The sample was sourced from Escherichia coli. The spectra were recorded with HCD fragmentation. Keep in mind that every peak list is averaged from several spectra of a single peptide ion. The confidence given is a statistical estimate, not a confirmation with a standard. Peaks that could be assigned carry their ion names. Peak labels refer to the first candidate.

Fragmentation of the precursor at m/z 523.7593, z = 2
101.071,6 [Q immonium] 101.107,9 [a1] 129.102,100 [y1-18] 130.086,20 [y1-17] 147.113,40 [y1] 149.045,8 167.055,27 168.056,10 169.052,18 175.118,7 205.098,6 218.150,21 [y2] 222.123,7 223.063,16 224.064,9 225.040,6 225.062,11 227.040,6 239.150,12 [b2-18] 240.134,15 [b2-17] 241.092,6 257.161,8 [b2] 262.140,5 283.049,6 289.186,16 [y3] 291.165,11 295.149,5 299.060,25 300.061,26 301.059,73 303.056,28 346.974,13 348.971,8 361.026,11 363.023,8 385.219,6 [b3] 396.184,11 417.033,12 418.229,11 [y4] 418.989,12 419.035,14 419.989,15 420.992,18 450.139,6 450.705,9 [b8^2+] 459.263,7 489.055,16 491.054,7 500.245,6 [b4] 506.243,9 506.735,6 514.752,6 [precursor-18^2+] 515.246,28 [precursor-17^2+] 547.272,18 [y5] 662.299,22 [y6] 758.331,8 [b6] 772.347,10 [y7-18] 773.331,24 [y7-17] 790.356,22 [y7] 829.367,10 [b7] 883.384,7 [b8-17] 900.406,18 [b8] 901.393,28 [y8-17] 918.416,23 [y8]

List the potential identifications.
KQQN(+0.98)EEAAK
Assignment confidence: near certain

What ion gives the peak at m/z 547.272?
m/z 547.272, ion y5, the last 5 residues (EEAAK), charge 1+.

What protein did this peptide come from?
Dihydrolipoyllysine-residue acetyltransferase component of pyruvate dehydrogenase complex (aceF, P06959), residues 442 to 450.

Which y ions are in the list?
y1, y2, y3, y4, y5, y6, y7 and y8.

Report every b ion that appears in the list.
b2, b3, b4, b6, b7 and b8.